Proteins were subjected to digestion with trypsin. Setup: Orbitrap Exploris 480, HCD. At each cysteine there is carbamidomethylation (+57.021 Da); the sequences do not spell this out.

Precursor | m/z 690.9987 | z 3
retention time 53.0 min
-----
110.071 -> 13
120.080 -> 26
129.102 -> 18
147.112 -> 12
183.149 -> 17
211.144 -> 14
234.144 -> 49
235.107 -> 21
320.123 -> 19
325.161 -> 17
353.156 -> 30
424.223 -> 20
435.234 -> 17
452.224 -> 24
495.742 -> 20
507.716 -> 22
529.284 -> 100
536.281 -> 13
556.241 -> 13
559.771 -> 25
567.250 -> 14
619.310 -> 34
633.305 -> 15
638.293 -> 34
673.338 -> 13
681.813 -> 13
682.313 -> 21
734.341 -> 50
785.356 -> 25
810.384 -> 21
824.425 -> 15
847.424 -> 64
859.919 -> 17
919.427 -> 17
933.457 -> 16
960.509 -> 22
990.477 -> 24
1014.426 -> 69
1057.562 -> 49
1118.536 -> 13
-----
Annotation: 110.071 = imm H; 120.080 = imm F; 129.102 = y(1)-H2O; 147.112 = y(1); 183.149 = int. PL-CO; 211.144 = int. PL; 234.144 = y(2); 325.161 = a(4); 353.156 = b(4); 452.224 = b(5); 507.716 = b(10)^2; 529.284 = y(9)^2; 556.241 = b(11)^2; 567.250 = b(6); 619.310 = y(5); 638.293 = b(7); 734.341 = y(6); 785.356 = b(8); 810.384 = y(14)^2; 847.424 = y(7); 859.919 = y(15)^2; 919.427 = b(17)^2; 960.509 = y(8); 1014.426 = b(10); 1057.562 = y(9)
Best candidate: ASGHVDAFNDPLIDNRDSK 0.99
Modifications: none; Formula: C87H135N27O32; Calculated monoisotopic mass: 2069.9766 Da; Precursor mass error: -1.1 ppm; Matched intensity: 75%; Bond coverage: 12 of 18; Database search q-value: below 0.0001; Protein's organism: Bacteroides intestinalis; Neutral mass: 2069.974 Da